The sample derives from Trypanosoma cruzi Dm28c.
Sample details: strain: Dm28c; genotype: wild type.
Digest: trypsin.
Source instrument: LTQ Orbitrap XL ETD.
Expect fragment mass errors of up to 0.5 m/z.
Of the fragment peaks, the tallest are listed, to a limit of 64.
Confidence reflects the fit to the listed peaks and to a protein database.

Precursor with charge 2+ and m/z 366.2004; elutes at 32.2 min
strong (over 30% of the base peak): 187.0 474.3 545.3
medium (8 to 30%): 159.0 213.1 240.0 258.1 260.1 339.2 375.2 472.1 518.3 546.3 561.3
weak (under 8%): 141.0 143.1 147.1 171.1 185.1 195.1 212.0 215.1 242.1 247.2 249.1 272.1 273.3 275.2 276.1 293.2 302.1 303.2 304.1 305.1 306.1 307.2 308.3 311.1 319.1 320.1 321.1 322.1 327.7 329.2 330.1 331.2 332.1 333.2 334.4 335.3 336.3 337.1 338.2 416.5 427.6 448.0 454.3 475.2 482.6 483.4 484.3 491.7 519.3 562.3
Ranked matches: {"DAAVDLK": "99%"}
Elemental formula: C31H54N8O12
Share of listed intensity explained: 60%
Bond coverage: 5 of 6
Measured neutral mass: 730.386 Da
Matched peaks:
m/z 147.1: y1
m/z 159.0: a2
m/z 187.0: b2
m/z 240.0: b3-H2O
m/z 258.1: b3
m/z 260.1: y2
m/z 339.2: b4-H2O
m/z 375.2: y3
m/z 472.1: b5
m/z 474.3: y4
m/z 475.2: y4 isotope
m/z 545.3: y5
m/z 546.3: y5 isotope